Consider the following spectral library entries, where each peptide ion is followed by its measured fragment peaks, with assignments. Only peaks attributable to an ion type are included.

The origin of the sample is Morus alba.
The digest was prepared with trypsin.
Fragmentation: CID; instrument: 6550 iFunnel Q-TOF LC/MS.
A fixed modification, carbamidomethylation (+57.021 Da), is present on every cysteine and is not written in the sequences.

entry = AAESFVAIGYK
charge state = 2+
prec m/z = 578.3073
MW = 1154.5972
         M/Z       height        label
======================================
      86.095           19      Imm-L/I
     115.085           26           a2
     143.081          100           b2
     147.111           22           y1
     272.123           52           b3
     367.202           58           y3
     480.277           31           y4
     498.256           34     y9-H2O++
     506.213           20           b5
     507.267           29         y9++
     533.769           38    y10-H2O++
     551.313           50           y5
     650.389           46           y6
     658.312           28       b7-H2O
     676.323           23           b7
     797.446           42           y7
     866.474           24       y8-H2O
     884.480           51           y8
    1013.543           21           y9
Certainty: 0.99

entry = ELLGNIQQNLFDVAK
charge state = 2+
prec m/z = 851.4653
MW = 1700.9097
         M/Z       height        label
======================================
      86.097           52      Imm-L/I
     129.103           34       y1-H2O
     200.138           24       y2-H2O
     215.135           64           a2
     218.146           48           y2
     225.118           40       b2-H2O
     243.133           49           b2
     509.269           47       b5-H2O
     527.276           59           b5
     623.343           26       b6-NH3
     640.370           22           b6
     664.849           29    y12-H2O++
     673.846           26        y12++
     750.412           26       b7-H2O
     789.393           37       y7-NH3
     806.424           24           y7
     842.463          100 parent-H2O++
     934.501           24           y8
    1062.547           97           y9
    1175.636           35          y10
    1289.668           24          y11
    1346.714           31          y12
Certainty: 0.99

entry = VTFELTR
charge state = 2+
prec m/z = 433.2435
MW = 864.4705
         M/Z       height        label
======================================
      72.079          100        Imm-V
     120.078           14        Imm-F
     173.128           13           a2
     201.122           91           b2
     276.163           14           y2
     330.180           28       b3-H2O
     333.185           18         y5++
     348.193           11           b3
     383.702           21         y6++
     389.252           28           y3
     424.241           40 parent-H2O++
     518.296           29           y4
     665.359           73           y5
     766.407           36           y6
Certainty: 0.95